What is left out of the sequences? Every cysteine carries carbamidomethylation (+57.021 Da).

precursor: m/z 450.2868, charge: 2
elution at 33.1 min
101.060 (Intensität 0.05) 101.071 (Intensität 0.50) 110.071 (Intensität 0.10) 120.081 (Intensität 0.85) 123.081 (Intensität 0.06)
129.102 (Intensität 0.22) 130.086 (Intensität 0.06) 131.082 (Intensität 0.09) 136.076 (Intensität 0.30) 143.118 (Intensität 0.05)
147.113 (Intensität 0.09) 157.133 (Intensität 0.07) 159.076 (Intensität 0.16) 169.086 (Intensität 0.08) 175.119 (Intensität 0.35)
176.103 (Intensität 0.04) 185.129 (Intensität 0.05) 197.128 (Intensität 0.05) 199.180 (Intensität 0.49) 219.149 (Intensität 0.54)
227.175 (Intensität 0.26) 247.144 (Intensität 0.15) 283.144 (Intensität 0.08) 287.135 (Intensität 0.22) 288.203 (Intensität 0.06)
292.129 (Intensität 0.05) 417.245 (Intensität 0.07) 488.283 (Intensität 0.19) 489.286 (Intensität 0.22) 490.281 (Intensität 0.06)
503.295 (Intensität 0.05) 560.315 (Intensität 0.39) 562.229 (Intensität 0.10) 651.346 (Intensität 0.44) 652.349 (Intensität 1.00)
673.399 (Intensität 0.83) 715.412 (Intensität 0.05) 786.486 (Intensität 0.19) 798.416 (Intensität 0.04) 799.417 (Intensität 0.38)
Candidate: ILLGSQLR
Chance of being right: 35%
Runners-up: LILGSQLR, 30%; LLLGSQLR, 30%
I/L variants: identical fragment masses.
Neutral mass: 898.559 Da
Ion assignments for the leading candidate:
mz,ion
673.399,y6
101.071,imm Q
199.180,a2
560.315,y5
175.119,y1
227.175,b2
786.486,y7
288.203,y2
503.295,y4
Likely co-fragmented peptide: VFYALER, charge 2, m/z 449.25; its peaks: b2 247.144, y3 417.245, y4 488.283, y5 651.346, y6 798.416

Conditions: Proteolysis: trypsin. The fragmentation method was HCD, and the measurements were made on Orbitrap Exploris 480.